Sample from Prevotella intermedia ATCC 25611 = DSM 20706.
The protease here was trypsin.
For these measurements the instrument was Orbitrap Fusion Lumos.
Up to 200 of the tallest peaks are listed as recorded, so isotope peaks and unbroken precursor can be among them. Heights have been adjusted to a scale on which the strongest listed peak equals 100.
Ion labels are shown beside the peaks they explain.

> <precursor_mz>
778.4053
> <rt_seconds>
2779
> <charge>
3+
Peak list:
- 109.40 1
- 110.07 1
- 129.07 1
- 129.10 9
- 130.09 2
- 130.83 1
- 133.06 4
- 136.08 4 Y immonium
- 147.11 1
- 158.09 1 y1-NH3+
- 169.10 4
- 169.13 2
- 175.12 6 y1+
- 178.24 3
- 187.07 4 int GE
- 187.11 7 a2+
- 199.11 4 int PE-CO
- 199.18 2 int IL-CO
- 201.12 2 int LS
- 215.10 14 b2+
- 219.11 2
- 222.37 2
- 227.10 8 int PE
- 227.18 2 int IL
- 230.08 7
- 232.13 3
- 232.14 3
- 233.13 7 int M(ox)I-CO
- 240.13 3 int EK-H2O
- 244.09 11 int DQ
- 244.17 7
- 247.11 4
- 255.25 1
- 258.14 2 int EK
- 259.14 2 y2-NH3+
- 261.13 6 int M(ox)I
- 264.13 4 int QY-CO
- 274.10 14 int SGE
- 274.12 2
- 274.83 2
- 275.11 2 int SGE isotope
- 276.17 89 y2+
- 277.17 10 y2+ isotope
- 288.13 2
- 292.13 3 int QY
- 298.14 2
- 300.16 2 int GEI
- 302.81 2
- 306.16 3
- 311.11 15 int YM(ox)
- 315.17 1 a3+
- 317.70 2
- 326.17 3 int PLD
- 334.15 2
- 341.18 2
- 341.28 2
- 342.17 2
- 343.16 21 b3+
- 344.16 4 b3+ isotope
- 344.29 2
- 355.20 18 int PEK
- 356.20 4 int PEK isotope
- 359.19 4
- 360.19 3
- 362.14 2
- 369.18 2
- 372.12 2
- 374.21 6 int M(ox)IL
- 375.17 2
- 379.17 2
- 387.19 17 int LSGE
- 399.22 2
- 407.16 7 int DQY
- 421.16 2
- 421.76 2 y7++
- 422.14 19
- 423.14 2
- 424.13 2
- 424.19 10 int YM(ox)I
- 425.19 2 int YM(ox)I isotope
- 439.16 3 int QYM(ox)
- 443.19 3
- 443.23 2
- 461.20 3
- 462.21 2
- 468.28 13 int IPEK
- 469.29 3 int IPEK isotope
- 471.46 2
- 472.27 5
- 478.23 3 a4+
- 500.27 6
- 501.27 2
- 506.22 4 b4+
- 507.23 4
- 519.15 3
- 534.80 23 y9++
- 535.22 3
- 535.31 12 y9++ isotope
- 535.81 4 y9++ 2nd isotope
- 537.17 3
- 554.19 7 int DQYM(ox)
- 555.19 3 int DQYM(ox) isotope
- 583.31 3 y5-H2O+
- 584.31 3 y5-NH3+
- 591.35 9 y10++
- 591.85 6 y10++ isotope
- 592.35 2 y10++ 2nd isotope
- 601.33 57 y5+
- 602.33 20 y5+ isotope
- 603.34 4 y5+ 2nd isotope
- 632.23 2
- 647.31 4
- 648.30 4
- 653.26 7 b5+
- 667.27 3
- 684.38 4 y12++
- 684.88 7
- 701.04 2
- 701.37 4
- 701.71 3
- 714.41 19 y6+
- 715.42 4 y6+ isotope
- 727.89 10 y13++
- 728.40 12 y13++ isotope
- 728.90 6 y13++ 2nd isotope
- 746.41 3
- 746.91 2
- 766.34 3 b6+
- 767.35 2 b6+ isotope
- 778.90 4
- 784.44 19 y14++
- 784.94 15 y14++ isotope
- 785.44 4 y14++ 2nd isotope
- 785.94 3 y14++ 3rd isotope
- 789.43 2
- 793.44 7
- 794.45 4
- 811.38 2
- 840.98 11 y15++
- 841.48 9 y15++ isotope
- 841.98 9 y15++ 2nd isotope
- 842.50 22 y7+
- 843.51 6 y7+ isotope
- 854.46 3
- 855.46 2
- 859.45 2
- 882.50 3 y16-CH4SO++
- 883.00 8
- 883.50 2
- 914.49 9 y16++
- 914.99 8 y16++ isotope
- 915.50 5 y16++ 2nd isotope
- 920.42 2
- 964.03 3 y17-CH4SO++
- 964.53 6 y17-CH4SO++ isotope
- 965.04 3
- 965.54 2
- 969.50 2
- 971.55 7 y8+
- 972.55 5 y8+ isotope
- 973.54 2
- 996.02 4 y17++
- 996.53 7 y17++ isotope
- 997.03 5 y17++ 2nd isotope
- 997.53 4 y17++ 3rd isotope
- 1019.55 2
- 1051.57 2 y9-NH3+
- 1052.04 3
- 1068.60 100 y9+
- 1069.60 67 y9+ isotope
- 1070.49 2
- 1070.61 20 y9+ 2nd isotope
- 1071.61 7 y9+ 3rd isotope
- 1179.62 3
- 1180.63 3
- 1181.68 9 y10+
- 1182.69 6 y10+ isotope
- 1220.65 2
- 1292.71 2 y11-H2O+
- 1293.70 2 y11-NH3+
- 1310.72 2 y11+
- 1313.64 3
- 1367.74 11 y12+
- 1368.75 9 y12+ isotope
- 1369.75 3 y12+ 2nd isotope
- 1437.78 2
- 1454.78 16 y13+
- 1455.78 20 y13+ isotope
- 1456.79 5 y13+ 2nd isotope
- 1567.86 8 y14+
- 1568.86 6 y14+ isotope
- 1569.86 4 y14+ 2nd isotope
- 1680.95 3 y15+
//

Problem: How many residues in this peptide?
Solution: Peptide length = 20 residues.

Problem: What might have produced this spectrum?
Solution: VDQYM(ox)ILSGEIPEKLPLDTR, probability 0.99